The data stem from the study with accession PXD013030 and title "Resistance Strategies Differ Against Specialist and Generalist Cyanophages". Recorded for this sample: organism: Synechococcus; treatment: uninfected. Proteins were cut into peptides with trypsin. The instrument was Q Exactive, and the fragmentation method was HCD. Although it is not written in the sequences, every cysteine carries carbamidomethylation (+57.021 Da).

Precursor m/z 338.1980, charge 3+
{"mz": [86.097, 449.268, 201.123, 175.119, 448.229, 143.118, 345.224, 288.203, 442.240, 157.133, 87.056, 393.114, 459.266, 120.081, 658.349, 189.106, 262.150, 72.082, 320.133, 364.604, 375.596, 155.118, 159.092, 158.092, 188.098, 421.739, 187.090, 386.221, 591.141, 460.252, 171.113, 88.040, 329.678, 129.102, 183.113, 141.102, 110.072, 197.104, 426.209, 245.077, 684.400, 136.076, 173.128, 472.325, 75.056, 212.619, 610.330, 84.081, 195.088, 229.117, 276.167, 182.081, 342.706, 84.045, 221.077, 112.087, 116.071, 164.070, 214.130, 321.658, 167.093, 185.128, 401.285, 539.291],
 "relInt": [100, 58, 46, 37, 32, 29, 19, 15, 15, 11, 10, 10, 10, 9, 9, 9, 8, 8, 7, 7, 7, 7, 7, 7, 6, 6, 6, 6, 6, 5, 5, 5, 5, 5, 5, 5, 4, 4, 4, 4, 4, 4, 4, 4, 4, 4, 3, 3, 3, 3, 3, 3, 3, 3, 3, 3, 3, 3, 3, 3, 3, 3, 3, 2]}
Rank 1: PSDAIALAVR
Reliability: tentative, 45%
Alternative assignments: ALAVLTDPGR (speculative, 15%); other (tentative, 40%)
The fragments do not clearly separate these candidates.
Observed mass: 1011.572 Da
Ions assigned, taking the likeliest candidate: 175.119 (y1); 345.224 (y3); 158.092 (y1-NH3); 449.268 (y9-H2O^2+); 72.082 (immonium V); 86.097 (immonium L/I); 88.040 (immonium D); 112.087 (immonium R-NH3)
Probably co-isolated: LGRPDALLR, 3+, precursor 337.54. Ions: 171.113 (b2); 288.203 (y2); 401.285 (y3); 472.325 (y4); 539.291 (b5); 610.330 (b6); 684.400 (y6)